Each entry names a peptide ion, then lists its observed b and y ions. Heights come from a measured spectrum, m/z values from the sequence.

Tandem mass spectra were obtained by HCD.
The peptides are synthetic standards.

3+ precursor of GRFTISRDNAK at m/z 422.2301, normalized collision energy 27
524.270 [100] [b9²⁺]
559.789 [100] [b10²⁺]
467.249 [44] [b8²⁺]
147.113 [36] [y1]
462.246 [22] [b4]
526.280 [12] [y9²⁺]
332.193 [10] [y3]
409.735 [8] [b7²⁺]
690.353 [7] [y6]
575.330 [7] [b5]
218.150 [6] [y2]
214.130 [5] [b2]
447.220 [4] [y4]

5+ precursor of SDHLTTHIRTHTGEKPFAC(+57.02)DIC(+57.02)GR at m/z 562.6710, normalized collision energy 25
392.171 [100] [y3]
554.257 [53] [b5]
769.031 [47] [b20³⁺]
620.282 [43] [y5]
505.255 [37] [y4]
677.345 [23] [b18³⁺]
650.331 [21] [b11²⁺]
705.319 [20] [y12²⁺]
673.328 [17] [y17³⁺]
340.125 [15] [b3]
780.313 [14] [y6]
390.660 [12] [y6²⁺]
486.580 [11] [b13³⁺]
232.140 [10] [y2]
203.066 [10] [b2]
504.231 [9] [y13³⁺]
755.842 [8] [y13²⁺]
467.573 [7] [b12³⁺]
453.209 [6] [b4]
253.131 [6] [y4²⁺]
529.594 [5] [b14³⁺]
433.890 [5] [b11³⁺]
572.292 [4] [b15³⁺]
396.685 [4] [b7²⁺]
196.589 [4] [y3²⁺]

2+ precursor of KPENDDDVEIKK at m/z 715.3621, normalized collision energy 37
275.208 [100] [y2]
1042.432 [100] [b9]
814.321 [63] [b7]
1155.516 [62] [b10]
226.155 [57] [b2]
1301.622 [48] [y11]
147.113 [46] [y1]
1075.527 [42] [y9]
651.315 [41] [y11²⁺]
388.292 [37] [y3]
913.390 [34] [b8]
616.403 [23] [y5]
517.334 [22] [y4]
1204.569 [19] [y10]